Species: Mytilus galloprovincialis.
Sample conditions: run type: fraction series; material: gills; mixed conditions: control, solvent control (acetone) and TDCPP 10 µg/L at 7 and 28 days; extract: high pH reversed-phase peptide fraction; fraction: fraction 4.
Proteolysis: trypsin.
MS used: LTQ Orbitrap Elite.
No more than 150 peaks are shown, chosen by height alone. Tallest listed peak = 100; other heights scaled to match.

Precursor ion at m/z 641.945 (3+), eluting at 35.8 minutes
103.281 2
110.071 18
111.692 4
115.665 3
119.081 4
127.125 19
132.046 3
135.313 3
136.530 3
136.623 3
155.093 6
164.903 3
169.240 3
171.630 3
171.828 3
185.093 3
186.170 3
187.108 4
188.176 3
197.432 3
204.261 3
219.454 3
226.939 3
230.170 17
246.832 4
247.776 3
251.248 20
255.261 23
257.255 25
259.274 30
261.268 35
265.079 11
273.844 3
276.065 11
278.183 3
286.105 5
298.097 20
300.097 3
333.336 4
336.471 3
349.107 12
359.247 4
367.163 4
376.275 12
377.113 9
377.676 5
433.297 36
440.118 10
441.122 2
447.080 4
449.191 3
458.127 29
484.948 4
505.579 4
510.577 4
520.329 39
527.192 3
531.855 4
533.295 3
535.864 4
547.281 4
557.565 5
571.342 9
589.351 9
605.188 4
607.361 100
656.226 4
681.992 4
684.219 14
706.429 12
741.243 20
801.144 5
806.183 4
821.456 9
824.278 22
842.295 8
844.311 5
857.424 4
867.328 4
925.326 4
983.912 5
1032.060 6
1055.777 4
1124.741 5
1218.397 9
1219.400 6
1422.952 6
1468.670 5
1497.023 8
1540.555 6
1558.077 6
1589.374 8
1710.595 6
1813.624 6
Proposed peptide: HC[Carbamidomethyl]C[Carbamidomethyl]PEGTTC[Carbamidomethyl]DVSSGK[TMT6plex], probability 0.99
Modifications: carbamidomethylation on C2, carbamidomethylation on C3, carbamidomethylation on C9 and a TMT 6/10/11-plex tag on K15
Elemental formula: C72[13C]4H123N22[15N]O29S3
Theoretical neutral mass: 1922.8124 Da
Matched intensity: 52%
Bonds covered: 11 of 14
Residues the ladder does not order: H1-C2, P4-E5, T8-C9
Assigned peaks: 376.275 y_1, 433.297 y_2, 520.329 y_3, 607.361 y_4, 706.429 y_5, 821.456 y_6, 298.097 b_2, 458.127 b_3, 684.219 b_5, 741.243 b_6, 842.295 b_7, 1218.397 b_10, 359.247 y_1-NH3, 589.351 y_4-H2O, 440.118 b_3-H2O, 824.278 b_7-H2O, 925.326 b_8-H2O, 656.226 a_5, 187.108 int(VS), 276.065 int(C[Carbamidomethyl]D), 377.113 int(TC[Carbamidomethyl]D), 110.071 H immonium, 230.170 intact tag, 127.125 reporter ion, 441.122 b_3-H2O 13C, 1219.400 b_10 13C